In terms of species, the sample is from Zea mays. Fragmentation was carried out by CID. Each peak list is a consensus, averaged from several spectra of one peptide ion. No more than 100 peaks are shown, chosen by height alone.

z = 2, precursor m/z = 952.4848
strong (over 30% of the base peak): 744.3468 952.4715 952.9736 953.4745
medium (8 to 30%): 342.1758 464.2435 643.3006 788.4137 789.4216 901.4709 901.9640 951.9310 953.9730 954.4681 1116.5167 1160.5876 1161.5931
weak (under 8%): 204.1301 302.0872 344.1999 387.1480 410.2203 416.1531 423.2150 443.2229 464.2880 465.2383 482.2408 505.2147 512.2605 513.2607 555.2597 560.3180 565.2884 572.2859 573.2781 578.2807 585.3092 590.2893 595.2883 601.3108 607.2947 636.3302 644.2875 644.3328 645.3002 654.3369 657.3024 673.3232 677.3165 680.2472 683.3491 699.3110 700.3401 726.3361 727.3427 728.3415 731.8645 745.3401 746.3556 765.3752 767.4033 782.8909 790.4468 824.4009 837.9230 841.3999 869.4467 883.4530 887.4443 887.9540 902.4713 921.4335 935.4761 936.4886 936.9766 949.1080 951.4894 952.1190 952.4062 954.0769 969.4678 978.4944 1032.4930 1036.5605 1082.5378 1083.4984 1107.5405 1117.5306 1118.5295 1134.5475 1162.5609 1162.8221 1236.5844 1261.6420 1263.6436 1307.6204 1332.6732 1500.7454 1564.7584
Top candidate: MPITEATPQFPINPYGK
P(correct): 98%
Mods: none; Formula: C88H134N20O25S; Monoisotopic mass: 1902.9550 Da; Explained intensity: 63%
What each peak is: p^2+ isotope at 952.9736; p^2+ at 952.4715; p^2+ 2nd isotope at 953.4745; b7 at 744.3468; p^2+ 3rd isotope at 953.9730; b6 at 643.3006; y7 at 788.4137; y4 at 464.2435; b3 at 342.1758; b10 at 1116.5167; y7 isotope at 789.4216; y10 at 1160.5876; b4 at 443.2229; b7-H2O at 726.3361; y11 at 1261.6420; b7 isotope at 745.3401; b7-H2O isotope at 727.3427; y8 at 935.4761; internal PITEA at 512.2605; b9 at 969.4678; b8 at 841.3999; y12 at 1332.6732; b10 isotope at 1117.5306; y2 at 204.1301; b10 2nd isotope at 1118.5295; b7-H2O 2nd isotope at 728.3415; y5 at 578.2807